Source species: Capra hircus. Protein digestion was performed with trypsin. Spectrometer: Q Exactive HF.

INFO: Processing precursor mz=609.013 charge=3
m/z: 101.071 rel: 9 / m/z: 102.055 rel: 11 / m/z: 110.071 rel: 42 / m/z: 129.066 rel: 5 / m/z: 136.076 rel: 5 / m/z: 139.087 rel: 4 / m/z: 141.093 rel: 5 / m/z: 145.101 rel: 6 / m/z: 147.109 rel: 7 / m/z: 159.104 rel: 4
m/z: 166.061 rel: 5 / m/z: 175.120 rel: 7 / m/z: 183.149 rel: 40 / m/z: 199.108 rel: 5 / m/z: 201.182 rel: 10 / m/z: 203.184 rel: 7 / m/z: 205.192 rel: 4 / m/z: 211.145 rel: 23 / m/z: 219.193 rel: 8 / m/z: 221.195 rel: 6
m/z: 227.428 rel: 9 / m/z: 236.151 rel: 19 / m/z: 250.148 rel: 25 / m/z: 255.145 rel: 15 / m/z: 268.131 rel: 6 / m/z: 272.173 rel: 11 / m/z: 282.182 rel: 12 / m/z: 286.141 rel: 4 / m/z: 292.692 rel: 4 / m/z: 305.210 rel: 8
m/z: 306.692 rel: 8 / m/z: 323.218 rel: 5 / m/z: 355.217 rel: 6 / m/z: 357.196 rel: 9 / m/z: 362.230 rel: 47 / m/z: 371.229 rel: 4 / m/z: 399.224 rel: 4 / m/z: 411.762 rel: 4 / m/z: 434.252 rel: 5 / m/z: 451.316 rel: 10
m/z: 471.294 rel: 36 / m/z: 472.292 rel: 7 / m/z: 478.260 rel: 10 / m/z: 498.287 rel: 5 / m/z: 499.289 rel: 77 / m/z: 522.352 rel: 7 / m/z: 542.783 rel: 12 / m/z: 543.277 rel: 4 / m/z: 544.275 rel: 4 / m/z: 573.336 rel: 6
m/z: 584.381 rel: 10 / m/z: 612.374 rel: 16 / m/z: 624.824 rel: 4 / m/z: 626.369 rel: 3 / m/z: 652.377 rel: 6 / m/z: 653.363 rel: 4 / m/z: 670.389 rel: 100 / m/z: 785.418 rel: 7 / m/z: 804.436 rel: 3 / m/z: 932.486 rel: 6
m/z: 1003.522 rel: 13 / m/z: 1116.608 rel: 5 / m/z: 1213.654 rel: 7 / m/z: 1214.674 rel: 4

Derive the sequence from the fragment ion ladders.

Precursor at m/z 609.013 and 3+, hence neutral mass 1824.017 Da.

y series, read from the C-terminus, beginning at water plus a proton (19.018):
y1 175.120: +156.102 = R
y2 272.173: +97.053 = P
y4 472.292: +200.119 = a mass that would fit L/I + S, or T + V
y5 573.336: +101.044 = T
y6 670.389: +97.053 = P
y7 785.418: +115.029 = D
y8 932.486: +147.068 = F
y9 1003.522: +71.036 = A
y10 1116.608: +113.086 = L/I
y11 1213.654: +97.046 = P
Remainder from the last y ion to MH+: 611.37 = an unresolved gap

The b-ion series, read from the N-terminus, with a start of 1.007 (one proton):
b1 362.230: +361.223 = G with the terminal +304.21
b2 499.289: +137.059 = H
b3 612.374: +113.085 = L/I

From these steps alone: (itraq8)-GHLPLAFDPT[200.119]PR. Any L could be I.

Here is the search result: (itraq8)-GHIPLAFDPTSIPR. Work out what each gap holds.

The gap of 200.119 is SI, calculated 200.116.
Total: 1824.020 Da calculated, 1824.017 Da from the precursor.

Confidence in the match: secure, 99%
Annotation: 110.071 (imm H) | 175.120 (y1) | 183.149 (internal IP-CO) | 199.108 (internal PT) | 211.145 (internal IP) | 250.148 (b2^2) | 255.145 (y2-NH3) | 268.131 (internal PTS-H2O) | 272.173 (y2) | 282.182 (internal PLA) | 286.141 (internal PTS) | 306.692 (b3^2) | 355.217 (b4^2) | 362.230 (b1) | 399.224 (internal PTSI) | 411.762 (b5^2) | 471.294 (a2) | 472.292 (y4) | 499.289 (b2) | 544.275 (internal PLAFD) | 573.336 (y5) | 584.381 (a3) | 612.374 (b3) | 652.377 (y6-H2O) | 653.363 (y6-NH3) | 670.389 (y6) | 785.418 (y7) | 932.486 (y8) | 1003.522 (y9) | 1116.608 (y10) | 1213.654 (y11)